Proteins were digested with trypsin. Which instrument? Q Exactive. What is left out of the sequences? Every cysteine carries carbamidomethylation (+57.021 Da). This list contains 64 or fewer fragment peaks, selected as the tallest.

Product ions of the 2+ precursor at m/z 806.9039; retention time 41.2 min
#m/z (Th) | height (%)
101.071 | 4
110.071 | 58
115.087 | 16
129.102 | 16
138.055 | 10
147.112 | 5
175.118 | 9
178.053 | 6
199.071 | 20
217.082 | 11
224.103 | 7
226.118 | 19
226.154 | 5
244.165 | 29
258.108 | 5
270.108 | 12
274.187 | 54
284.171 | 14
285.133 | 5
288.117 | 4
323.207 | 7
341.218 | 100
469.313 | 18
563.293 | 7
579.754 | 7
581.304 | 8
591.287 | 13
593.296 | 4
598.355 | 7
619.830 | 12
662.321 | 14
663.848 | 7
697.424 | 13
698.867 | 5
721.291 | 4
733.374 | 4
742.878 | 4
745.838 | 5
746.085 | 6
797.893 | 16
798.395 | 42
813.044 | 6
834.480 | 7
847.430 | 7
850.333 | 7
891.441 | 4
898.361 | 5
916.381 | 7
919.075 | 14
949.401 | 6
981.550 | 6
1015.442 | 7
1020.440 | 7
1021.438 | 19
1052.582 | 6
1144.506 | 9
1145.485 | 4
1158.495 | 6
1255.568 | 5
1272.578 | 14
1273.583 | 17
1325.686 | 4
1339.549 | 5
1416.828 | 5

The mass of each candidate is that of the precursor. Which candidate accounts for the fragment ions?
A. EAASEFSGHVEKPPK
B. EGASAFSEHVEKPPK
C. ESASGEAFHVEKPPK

C fits best. Matched fragment ions of the b and y series: 11 for A, 12 for B and 18 for C.

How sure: 99%
Fragment ions: imm. H = 110.071 | y1-H2O+ = 129.102 | y1+ = 147.112 | b2-H2O+ = 199.071 | b2+ = 217.082 | y2-H2O+ = 226.154 | y2+ = 244.165 | GEA internal = 258.108 | b3-H2O+ = 270.108 | FH internal = 285.133 | b3+ = 288.117 | y3-H2O+ = 323.207 | y3+ = 341.218 | y4+ = 469.313 | y5+ = 598.355 | y11++ = 619.830 | y6+ = 697.424 | y13++ = 698.867 | y14-H2O++ = 733.374 | prec-H2O++ = 797.893 | prec-NH3++ = 798.395 | y7+ = 834.480 | b9-H2O+ = 898.361 | b9+ = 916.381 | y8+ = 981.550 | b10+ = 1015.442 | y9+ = 1052.582 | b11+ = 1144.506 | b12-NH3+ = 1255.568 | b12+ = 1272.578 | b12+ 13C = 1273.583 | y12+ = 1325.686